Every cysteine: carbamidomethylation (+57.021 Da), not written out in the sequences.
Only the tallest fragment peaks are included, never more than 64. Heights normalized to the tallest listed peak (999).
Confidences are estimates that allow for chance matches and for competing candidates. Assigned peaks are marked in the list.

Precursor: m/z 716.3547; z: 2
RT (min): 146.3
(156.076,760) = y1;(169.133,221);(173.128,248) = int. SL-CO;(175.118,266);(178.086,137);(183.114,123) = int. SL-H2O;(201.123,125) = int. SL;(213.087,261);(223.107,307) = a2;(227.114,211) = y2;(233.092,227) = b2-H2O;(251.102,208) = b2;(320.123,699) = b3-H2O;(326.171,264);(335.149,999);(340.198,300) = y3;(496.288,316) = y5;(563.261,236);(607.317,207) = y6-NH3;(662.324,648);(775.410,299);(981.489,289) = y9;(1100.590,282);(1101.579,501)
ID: YSSLDELQGVLAH
Chance of being right: 0.90
Modifications: none
Molecular formula: C63H98N16O22
Monoisotopic mass: 1430.7042 Da
Precursor mass error: -6.5 ppm
Share of listed intensity explained: 49%
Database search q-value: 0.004
Measured neutral mass: 1430.695 Da
Termini: one end was not made by the enzyme
Residues whose order the peaks leave open: Y1-S2, S3-L4, D5-Q8, G9-V10

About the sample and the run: The sample analysed here came from Pseudomonas aeruginosa PAO1. The sample: material: cells; medium: M9 minimal medium; time: 16 h (mid-log phase). Digested with trypsin. For these measurements the instrument was Q Exactive.